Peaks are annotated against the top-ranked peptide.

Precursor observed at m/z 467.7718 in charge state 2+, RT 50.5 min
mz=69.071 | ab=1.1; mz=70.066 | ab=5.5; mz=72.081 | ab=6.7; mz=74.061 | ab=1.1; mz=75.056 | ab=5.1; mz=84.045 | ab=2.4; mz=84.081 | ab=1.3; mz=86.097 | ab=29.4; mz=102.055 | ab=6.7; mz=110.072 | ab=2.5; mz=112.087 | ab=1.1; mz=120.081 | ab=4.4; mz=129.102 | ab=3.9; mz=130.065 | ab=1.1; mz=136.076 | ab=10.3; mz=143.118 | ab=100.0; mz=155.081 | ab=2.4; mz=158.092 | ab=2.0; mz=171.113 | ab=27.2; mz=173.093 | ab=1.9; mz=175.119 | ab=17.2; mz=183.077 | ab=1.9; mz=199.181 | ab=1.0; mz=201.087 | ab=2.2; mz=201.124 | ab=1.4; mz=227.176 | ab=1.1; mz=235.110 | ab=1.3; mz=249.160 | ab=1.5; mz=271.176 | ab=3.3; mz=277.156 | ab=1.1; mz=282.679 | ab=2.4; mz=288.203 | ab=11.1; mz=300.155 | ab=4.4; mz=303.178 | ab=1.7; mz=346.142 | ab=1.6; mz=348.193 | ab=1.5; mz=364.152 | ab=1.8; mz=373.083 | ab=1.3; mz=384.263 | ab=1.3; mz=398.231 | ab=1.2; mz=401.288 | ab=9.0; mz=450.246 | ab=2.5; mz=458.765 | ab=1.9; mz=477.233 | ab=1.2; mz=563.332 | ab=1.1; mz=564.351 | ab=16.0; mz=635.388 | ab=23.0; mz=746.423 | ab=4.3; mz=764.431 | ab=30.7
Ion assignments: y1 175.119, y2 288.203, y3 401.288, y4 564.351, y4 2+ 282.679, y5 635.388, y6 764.431, b2 171.113, b3 300.155, y1-NH3 158.092, y2-NH3 271.176, y3-NH3 384.263, y6-H2O 746.423, a2 143.118, prec-H2O 2+ 458.765, internal EA-CO 173.093, internal EA-H2O 183.077, internal LL-CO 199.181, internal EA 201.087, internal LL 227.176, internal AY 235.110, internal YL-CO 249.160, internal YL 277.156, internal EAY-H2O 346.142, internal AYL 348.193, internal EAY 364.152, internal IEAY 477.233, imm. E-H2O 84.045, imm. L/I 86.097, imm. E 102.055, imm. R-NH3 112.087, imm. Y 136.076
Possible peptides:
#1 GIEAYLLR: 99%
Chemical formula: C43H71N11O12 | Monoisotopic mass: 933.5284 Da | Precursor mass error: +0.7 ppm | Source protein: Nudix hydrolase domain-containing protein (FRAAL6553, Q0RBK8) | Location: 18-25 | Precursor neutral mass: 933.529 Da | Order taken from the database: G1-I2

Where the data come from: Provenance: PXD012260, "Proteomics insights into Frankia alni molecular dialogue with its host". Organism(s): Frankia alni ACN14a. Conditions of this sample: strain: ACN14a. Proteolytic enzyme: trypsin. These spectra were measured on Q Exactive.